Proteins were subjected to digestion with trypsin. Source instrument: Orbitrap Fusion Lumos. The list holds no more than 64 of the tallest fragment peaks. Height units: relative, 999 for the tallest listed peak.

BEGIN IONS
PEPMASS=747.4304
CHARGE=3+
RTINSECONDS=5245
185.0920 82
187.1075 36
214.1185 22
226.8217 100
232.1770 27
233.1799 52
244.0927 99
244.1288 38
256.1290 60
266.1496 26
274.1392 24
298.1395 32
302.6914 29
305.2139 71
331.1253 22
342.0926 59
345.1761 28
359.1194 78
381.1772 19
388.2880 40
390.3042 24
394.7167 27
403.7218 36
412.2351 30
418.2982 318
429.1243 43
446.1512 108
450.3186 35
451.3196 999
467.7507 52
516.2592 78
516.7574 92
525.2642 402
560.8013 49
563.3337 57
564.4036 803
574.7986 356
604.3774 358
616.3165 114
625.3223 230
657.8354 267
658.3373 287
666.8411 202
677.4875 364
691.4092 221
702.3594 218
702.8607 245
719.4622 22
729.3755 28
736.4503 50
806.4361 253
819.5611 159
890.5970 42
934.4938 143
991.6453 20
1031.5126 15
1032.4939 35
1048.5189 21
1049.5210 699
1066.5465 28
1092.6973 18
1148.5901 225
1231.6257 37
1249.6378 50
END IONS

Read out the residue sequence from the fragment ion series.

The uncharged mass of the precursor at m/z 747.4304 (3+) is 2239.269 Da.

y ladder (C-terminus first), start = water + proton (19.018):
y1 451.3196: +432.3018 = K(+304.21)
y2 564.4036: +113.0840 = L/I
y3 677.4875: +113.0839 = L/I
y5 819.5611: +142.0736 = maybe A + A
y6 890.5970: +71.0359 = A
y7 991.6453: +101.0483 = T
y8 1092.6973: +101.0520 = T
What remains between the final y ion and the whole peptide (MH+)? 1147.58 = unidentified residues

The b-ion series, read from the N-terminus, with a start of 1.007 (one proton):
b1 418.2982: +417.2909 = L/I with the terminal +304.21
b2 604.3774: +186.0792 = W
b3 691.4092: +87.0318 = S
b4 806.4361: +115.0269 = D
b5 934.4938: +128.0577 = Q
b6 1049.5210: +115.0272 = D
b7 1148.5901: +99.0691 = V
b8 1249.6378: +101.0477 = T

Result: (tmtpro)-LWSDQDVTTA<142.0736>LLK(tmtpro), incomplete where a mass is shown. Leu and Ile weigh the same, so both are written L.

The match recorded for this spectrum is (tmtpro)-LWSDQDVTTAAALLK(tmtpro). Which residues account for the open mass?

Gap 142.0736 -> AA (142.074)
Whole peptide: calculated 2239.271 Da, measured 2239.269.

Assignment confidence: firm, 99%
Fragment ions: int(AAA) 214.1185, int(DQ) 244.0927, int(TAA) 244.1288, int(TTA-H2O) 256.1290, int(TTA) 274.1392, whole tag 305.2139, int(SDQ) 331.1253, int(TTAA) 345.1761, int(DQD) 359.1194, a1 390.3042, b1 418.2982, int(SDQD) 446.1512, y1 451.3196, y2 564.4036, b2 604.3774, y3 677.4875, b3 691.4092, b4 806.4361, y5 819.5611, y6 890.5970, b5 934.4938, y7 991.6453, b6-H2O 1031.5126, b6-NH3 1032.4939, b6 1049.5210, y8 1092.6973, b7 1148.5901, b8-H2O 1231.6257, b8 1249.6378